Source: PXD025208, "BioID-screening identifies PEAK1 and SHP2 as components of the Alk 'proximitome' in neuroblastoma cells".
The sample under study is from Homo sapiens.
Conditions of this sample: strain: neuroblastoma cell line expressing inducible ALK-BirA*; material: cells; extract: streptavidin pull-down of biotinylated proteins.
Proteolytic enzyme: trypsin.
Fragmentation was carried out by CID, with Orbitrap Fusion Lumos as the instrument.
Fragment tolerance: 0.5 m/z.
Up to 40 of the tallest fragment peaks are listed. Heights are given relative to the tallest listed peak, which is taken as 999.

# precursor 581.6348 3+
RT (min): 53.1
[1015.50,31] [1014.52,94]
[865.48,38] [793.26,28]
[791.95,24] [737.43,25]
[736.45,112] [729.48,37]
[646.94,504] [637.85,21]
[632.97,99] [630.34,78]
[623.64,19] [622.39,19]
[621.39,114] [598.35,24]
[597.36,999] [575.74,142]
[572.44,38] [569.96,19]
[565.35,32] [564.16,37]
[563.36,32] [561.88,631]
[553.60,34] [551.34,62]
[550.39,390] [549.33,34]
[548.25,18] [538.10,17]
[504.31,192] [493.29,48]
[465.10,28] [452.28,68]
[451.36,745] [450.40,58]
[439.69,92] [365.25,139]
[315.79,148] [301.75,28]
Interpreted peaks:
315.79 b3 2+
365.25 b4 2+
439.69 b5 2+
451.36 y1
452.28 y1 13C
493.29 b2
504.31 b6 2+
550.39 y2
551.34 y2 13C
561.88 b7 2+
575.74 prec-H2O 3+
597.36 b8 2+
621.39 y3
622.39 y3 13C
630.34 b3
637.85 b9-H2O 2+
646.94 b9 2+
729.48 b4
736.45 y4
737.43 y4 13C
865.48 y5
1014.52 y6
1015.50 y6 13C
Likeliest peptide: (tmtpro)-GMHVC(mmts)EDAVK(tmtpro) [0.99]
Elemental formula: C61[13C]14H125N15[15N]4O21S3; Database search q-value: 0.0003; Species: Homo sapiens; Neutral mass: 1741.883 Da; Stretches of unproven order: G1-M2